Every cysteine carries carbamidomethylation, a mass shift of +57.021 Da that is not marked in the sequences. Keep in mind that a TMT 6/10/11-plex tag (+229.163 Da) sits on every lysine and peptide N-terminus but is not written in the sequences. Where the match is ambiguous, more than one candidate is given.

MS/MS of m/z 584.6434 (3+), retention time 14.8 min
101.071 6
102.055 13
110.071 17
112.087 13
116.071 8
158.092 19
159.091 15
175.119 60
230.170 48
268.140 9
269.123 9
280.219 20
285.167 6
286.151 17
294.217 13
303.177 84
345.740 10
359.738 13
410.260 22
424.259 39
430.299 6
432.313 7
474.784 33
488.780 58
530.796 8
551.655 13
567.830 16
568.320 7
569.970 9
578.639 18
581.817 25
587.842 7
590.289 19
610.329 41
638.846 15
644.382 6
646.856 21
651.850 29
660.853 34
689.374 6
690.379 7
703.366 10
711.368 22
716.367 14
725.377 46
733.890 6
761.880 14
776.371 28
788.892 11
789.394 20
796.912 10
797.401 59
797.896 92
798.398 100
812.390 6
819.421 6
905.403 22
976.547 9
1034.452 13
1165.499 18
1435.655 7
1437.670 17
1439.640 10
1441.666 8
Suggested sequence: KMEEWGTEQR (confident)
Modifications: only the fixed ones; Error: +0.3 ppm; Matched intensity: 54%; Backbone bonds with an ion: 9 of 9; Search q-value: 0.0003
Ion assignments:
101.071 6 Q immonium
102.055 13 E immonium
110.071 17 ?
112.087 13 R-NH3 immonium
116.071 8 ?
158.092 19 y1-NH3
159.091 15 W immonium
175.119 60 y1
230.170 48 tag ion
268.140 9 ?
269.123 9 ?
280.219 20 ?
285.167 6 y2-H2O
286.151 17 y2-NH3
294.217 13 b1++
303.177 84 y2
345.740 10 ?
359.738 13 b2++
410.260 22 ?
424.259 39 b3++
430.299 6 ?
432.313 7 ?
474.784 33 ?
488.780 58 b4++
530.796 8 ?
551.655 13 ?
567.830 16 ?
568.320 7 ?
569.970 9 ?
578.639 18 p-H2O+++
581.817 25 b5++
587.842 7 ?
590.289 19 y5
610.329 41 b6++
638.846 15 ?
644.382 6 ?
646.856 21 ?
651.850 29 b7-H2O++
660.853 34 b7++
689.374 6 ?
690.379 7 ?
703.366 10 ?
711.368 22 ?
716.367 14 b8-H2O++
725.377 46 b8++
733.890 6 ?
761.880 14 ?
776.371 28 y6
788.892 11 ?
789.394 20 b9++
796.912 10 ?
797.401 59 ?
797.896 92 ?
798.398 100 ?
812.390 6 ?
819.421 6 ?
905.403 22 y7
976.547 9 b4
1034.452 13 y8
1165.499 18 y9
1435.655 7 ?
1437.670 17 ?
1439.640 10 ?
1441.666 8 ?

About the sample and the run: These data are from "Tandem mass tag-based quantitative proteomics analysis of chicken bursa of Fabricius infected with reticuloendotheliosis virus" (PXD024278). Organism: Gallus gallus. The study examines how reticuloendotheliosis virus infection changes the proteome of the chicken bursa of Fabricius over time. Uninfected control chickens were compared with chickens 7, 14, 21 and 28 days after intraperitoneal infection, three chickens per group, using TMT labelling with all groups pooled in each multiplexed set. Conditions of this sample: strain: specific-pathogen-free chicken; material: bursa of Fabricius; fraction: 8. Protease used: trypsin. Instrument and fragmentation method: Q Exactive Plus, HCD.